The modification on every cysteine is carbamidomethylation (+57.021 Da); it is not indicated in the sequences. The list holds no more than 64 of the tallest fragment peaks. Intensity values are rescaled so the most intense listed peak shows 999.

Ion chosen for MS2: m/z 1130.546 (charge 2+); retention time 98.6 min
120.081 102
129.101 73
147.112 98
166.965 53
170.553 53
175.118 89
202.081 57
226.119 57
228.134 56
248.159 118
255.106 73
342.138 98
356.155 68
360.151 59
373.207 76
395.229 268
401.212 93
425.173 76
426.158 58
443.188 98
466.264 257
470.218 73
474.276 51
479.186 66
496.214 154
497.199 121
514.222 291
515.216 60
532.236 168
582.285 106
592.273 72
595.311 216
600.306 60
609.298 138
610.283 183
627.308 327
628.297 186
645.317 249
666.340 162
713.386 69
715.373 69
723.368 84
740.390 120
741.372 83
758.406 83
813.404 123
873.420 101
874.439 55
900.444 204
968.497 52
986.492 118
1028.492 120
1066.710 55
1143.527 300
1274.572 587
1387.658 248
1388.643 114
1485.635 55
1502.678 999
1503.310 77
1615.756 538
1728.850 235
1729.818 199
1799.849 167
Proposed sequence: GTNSTALIDIMDQSFAEAFTK 99%
PTMs: none; Chemical formula: C98H154N24O35S; Intensity explained: 72%; Backbone bonds with an ion: 16 of 20; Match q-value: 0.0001; Precursor neutral mass: 2259.077 Da
Fragment ions: y_13 1502.678, y_11 1274.572, y_14 1615.756, b_7-H2O 627.308, y_10 1143.527, b_6-H2O 514.222, y_3 395.229, y_4 466.264, b_7 645.317, y_12 1387.658, y_15 1728.850, y_5 595.311, y_8 900.444, b_7-NH3 628.297, b_6 532.236, y_6 666.340, y_7 813.404, y_9 1028.492, b_8-H2O 740.390, y_2 248.159, Imm-F 120.081, b_9 873.420, y_1 147.112, b_4-H2O 342.138, b_5-H2O 443.188, b_8-NH3 741.372, b_8 758.406, internal-STAL 373.207, y_1-H2O 129.101, b_3-H2O 255.106, b_6-NH3 515.216, b_4 360.151, internal-NS 202.081, y_13-NH3 1485.635, b_10-H2O 968.497

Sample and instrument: Origin (species): Marchantia polymorpha. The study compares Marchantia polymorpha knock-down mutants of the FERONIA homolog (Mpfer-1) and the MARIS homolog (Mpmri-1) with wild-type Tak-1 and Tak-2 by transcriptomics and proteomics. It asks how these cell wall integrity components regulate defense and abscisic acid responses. Recorded for this sample: run type: fraction series; material: thallus with rhizoids; pooled conditions: Tak-1, Tak-2, Mpfer-1, Mpmri-1; extract: strong cation exchange fractionation; fraction: SCX fraction 5. Protease for the digest: trypsin. Note that the data were acquired on Q Exactive Plus with HCD fragmentation.